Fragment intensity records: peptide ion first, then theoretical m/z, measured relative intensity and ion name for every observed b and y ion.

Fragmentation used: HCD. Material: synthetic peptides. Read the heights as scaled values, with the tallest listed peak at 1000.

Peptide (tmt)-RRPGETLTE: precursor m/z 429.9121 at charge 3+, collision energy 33
148.060  900 [y1], 249.108  470 [y2], 271.690  30 [b2^2],
348.727  30 [b4^2], 413.248  210 [b5^2], 463.772  660 [b6^2],
520.314  1000 [b7^2], 570.838  360 [b8^2]

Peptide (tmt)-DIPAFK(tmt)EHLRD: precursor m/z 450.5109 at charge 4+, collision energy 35
270.648  70 [y4^2], 290.146  40 [y2], 335.169  10 [y5^2],
342.868  10 [y6^3], 345.197  520 [b1], 391.891  60 [y7^3],
403.230  150 [y3], 415.570  20 [y8^3], 447.921  80 [y9^3],
458.281  1000 [b2], 513.798  280 [y6^2], 540.289  180 [y4],
555.334  50 [b3], 565.852  120 [b6^2], 587.333  440 [y7^2],
622.851  330 [y8^2], 626.371  310 [b4], 630.374  70 [b7^2],
669.331  110 [y5], 671.377  120 [y9^2]

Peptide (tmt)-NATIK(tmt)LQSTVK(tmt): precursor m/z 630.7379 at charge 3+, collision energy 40
344.213  420 [b1], 376.276  650 [y1], 415.250  260 [b2],
475.344  230 [y2], 493.824  430 [b5^2], 516.298  400 [b3],
550.366  200 [b6^2], 576.392  180 [y3], 614.395  280 [b7^2],
629.382  210 [b4], 631.416  1000 [y7^2], 657.911  130 [b8^2],
663.424  390 [y4], 687.958  100 [y8^2], 708.435  180 [b9^2],
738.482  90 [y9^2], 757.969  60 [b10^2], 774.000  140 [y10^2],
791.482  240 [y5], 904.567  220 [y6], 986.640  40 [b5]

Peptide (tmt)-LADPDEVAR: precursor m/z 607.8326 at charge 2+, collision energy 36
175.119  180 [y1], 246.156  20 [y2], 343.254  110 [b1],
345.224  90 [y3], 414.291  70 [b2], 474.267  300 [y4],
529.318  790 [b3], 686.347  1000 [y6], 741.398  200 [b5],
801.374  20 [y7], 870.441  180 [b6], 872.411  60 [y8],
969.509  50 [b7], 1040.546  40 [b8]